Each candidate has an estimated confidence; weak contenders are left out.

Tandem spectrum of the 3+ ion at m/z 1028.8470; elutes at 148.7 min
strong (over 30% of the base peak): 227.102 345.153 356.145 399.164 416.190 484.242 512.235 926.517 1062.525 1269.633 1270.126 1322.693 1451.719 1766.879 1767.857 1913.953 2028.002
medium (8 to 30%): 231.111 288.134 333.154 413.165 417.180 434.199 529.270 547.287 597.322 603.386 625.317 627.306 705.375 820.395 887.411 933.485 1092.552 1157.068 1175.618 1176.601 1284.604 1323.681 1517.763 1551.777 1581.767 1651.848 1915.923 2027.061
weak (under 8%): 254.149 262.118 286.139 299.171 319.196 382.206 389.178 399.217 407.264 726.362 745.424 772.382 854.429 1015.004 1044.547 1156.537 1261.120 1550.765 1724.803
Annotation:
227.102,PE internal
262.118,NF internal
286.139,EGV internal
319.196,y3
333.154,b3
356.145,PEE internal
413.165,PEEG internal
416.190,b4-H2O
417.180,b4-NH3
434.199,b4
512.235,PEEGV internal
529.270,b5-H2O
547.287,b5
625.317,PEEGVL internal
627.306,b6-NH3
705.375,y6
726.362,y12++
820.395,y7
933.485,y8
1062.525,y9
1175.618,y10
1261.120,y22-NH3++
1269.633,y22++
1270.126,y22++ isotope
1322.693,y11
1451.719,y12
1550.765,y13
1651.848,y14
1766.879,y15
1913.953,y16
2027.061,y17
Possible sequences:
1. ANFTLPEEGVLFDTVEFIELDKEEATK (confidence 99%)
Modified residues: none
Monoisotopic mass: 3083.5227 Da
Intensity explained: 60%
Cleavages seen: 16 of 26
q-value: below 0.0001
Source protein: HNRNPUL1 (MEDL_64913, A0A8S3V861)

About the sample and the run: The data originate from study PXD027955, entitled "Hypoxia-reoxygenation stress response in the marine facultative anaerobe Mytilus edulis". Origin (species): Mytilus edulis. Conditions of this sample: material: digestive gland mitochondria; extract: phosphoprotein enrichment; treatment: hypoxia-reoxygenation (10 min anoxia, 15 min reoxygenation). Proteins were proteolysed with trypsin. Data acquired on Q Exactive.